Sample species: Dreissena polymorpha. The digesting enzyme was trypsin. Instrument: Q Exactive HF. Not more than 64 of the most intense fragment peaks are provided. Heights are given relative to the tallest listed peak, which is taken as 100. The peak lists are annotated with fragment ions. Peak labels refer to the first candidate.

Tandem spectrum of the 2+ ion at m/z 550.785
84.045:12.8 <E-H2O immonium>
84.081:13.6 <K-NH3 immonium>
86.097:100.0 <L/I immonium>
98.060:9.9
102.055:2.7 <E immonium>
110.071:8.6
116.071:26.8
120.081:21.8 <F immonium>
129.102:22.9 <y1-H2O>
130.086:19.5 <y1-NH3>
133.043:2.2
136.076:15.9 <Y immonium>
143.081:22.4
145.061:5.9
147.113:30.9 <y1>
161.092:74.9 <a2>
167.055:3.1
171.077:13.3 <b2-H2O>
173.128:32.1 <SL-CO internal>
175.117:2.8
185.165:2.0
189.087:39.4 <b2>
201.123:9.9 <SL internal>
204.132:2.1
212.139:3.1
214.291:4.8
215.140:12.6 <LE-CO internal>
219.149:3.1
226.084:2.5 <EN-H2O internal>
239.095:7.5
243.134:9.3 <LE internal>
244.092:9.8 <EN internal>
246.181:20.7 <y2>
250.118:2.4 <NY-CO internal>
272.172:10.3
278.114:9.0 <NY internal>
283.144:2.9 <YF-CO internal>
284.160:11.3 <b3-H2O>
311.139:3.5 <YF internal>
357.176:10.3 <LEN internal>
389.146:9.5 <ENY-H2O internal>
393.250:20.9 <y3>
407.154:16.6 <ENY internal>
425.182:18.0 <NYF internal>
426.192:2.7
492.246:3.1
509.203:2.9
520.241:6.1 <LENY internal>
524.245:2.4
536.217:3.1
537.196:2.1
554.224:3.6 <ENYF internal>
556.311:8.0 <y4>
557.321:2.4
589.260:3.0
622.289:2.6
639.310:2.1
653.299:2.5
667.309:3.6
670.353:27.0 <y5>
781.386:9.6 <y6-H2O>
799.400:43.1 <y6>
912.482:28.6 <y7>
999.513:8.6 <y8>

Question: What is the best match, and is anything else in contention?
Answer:
* TSLENYFVK - very high

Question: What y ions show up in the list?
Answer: y1, y2, y3, y4, y5, y6, y7 and y8.

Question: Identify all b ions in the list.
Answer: b2.